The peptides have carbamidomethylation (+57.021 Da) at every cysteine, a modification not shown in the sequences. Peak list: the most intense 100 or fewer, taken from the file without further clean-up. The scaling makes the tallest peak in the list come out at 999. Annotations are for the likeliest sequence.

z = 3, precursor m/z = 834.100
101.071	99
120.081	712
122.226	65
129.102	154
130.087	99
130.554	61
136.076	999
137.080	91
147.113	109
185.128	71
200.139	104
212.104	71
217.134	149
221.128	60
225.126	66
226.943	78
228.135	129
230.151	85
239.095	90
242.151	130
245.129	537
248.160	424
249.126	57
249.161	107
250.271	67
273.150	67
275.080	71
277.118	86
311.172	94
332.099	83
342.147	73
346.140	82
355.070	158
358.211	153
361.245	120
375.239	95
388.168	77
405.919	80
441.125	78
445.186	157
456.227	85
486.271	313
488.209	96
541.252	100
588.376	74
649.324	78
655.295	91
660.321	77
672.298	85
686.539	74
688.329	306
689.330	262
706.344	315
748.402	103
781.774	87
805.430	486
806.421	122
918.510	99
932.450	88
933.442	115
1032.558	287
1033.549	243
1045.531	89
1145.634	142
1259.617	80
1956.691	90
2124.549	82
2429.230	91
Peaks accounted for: 101.07 a1 | 120.08 F immonium | 129.10 y1-H2O | 130.09 y1-NH3 | 136.08 Y immonium | 137.08 Y immonium isotope | 147.11 y1 | 200.14 internal IN-CO | 212.10 b2-H2O | 217.13 internal PF-CO | 228.14 internal IN | 230.15 y2-H2O | 245.13 internal PF | 248.16 y2 | 249.16 y2 isotope | 275.08 internal CN | 277.12 internal FE | 358.21 internal LPF | 361.25 y3 | 388.17 internal CNL | 445.19 internal NLGC | 488.21 b4-H2O | 588.38 y5 | 688.33 b6-H2O | 689.33 b6-H2O isotope | 706.34 b6 | 748.40 y6 | 805.43 y7 | 918.51 y8 | 932.45 b8-H2O | 933.44 b8-NH3 | 1032.56 y9 | 1045.53 b9-H2O | 1145.63 y10
Proposed peptides:
1. QTFESLPFLQ[Deamidated]YINLGCNLITK (moderate)
2. QTFESLPFLQYINLGCNLITK selected as M+1 (very low)
Either deamidation, or the instrument picked a heavier isotope.
Protein: Leucine-rich repeat-containing protein 37B (LRRC37B, Q96QE4); Location: 621-641

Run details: Biological source: Homo sapiens. The sample: material: ejaculated spermatozoa. The digestion used trypsin. Fragmented using HCD.